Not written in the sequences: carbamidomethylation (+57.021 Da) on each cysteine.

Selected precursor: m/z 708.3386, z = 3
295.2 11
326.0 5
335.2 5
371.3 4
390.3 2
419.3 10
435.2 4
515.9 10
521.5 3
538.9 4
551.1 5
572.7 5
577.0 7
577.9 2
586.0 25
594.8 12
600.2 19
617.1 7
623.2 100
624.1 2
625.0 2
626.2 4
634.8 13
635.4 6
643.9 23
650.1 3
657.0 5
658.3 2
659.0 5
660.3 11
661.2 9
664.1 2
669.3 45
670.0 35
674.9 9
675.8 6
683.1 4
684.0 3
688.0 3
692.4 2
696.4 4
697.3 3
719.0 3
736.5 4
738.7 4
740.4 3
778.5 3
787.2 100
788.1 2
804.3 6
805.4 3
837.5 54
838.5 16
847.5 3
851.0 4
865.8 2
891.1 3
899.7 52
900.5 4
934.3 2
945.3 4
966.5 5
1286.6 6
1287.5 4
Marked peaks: 371.3: y3, 669.3: y6, 335.2: y6(2+), 740.4: y7, 837.5: y8, 419.3: y8(2+), 660.3: y12(2+), 787.2: y14(2+), 851.0: y15(2+), 899.7: y16(2+), 600.2: y16(3+), 326.0: b3, 551.1: b5, 804.3: b7, 1286.6: b11, 643.9: b11(2+), 692.4: b12(2+), 623.2: y17-H3PO4(3+), 594.8: b11-H3PO4(2+), 634.8: b11-H2O(2+), 805.4: b7+i, 838.5: y8+i, 1287.5: b11+i
Ranking:
1. GTS[+79.9663]PQPRPQQEPAPSNPVR, 90%
2. GT[+79.9663]SPQPRPQQEPAPSNPVR, 5%
Modified residues: phosphorylation on S3 | Elemental formula: C86H140N29O32P | Precursor mass error: -0.8 ppm | Matched intensity: 69% | Cleavages seen: 8 of 18 | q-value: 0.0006 | Observed mass: 2121.994 Da | Residues whose order the peaks leave open: G1-S3, P6-R7, P8-E11, P14-N16, P17-R19

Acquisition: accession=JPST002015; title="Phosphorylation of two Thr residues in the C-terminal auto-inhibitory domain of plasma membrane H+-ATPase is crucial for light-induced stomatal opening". The sample comes from Arabidopsis thaliana. Sample details: material: guard cell protoplasts; extract: phosphopeptides (HAMMOC enrichment). Digestion enzyme: trypsin. Run on LTQ Orbitrap. Low-resolution MS/MS; allow 0.5 m/z on fragment masses.